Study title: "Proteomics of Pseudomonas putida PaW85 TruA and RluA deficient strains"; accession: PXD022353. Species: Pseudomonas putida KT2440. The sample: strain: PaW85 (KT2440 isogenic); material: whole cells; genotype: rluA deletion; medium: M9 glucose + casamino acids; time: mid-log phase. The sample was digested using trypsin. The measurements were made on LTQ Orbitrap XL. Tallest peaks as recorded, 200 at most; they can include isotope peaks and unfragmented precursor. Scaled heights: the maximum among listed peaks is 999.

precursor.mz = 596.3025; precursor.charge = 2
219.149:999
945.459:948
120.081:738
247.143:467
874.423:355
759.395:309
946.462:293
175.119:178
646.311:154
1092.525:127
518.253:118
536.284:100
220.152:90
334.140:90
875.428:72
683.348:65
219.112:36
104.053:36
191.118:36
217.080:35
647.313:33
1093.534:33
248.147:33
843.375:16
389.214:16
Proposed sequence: VFADLQEVDR
Probability: 0.99
Runners-up: none
Chemical formula: C52H82N14O18
Intensity explained: 95%
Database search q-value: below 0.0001
Measured neutral mass: 1190.590 Da
Order not fixed by the main ion series: V8-D9
Fragment ions: y1 +R 175.119; y3 +VD 389.214; y4 +E 518.253; y5 +Q 646.311; y6 +L 759.395; y7 +D 874.423; y8 +A 945.459; y9 +F 1092.525; b2 +VF 247.143; a2 219.149; internal FA-CO 191.118; internal FA 219.112; internal FAD 334.140; F immonium 120.081; a2 isotope 220.152; b2 isotope 248.147; y5 isotope 647.313; y7 isotope 875.428; y8 isotope 946.462; y9 isotope 1093.534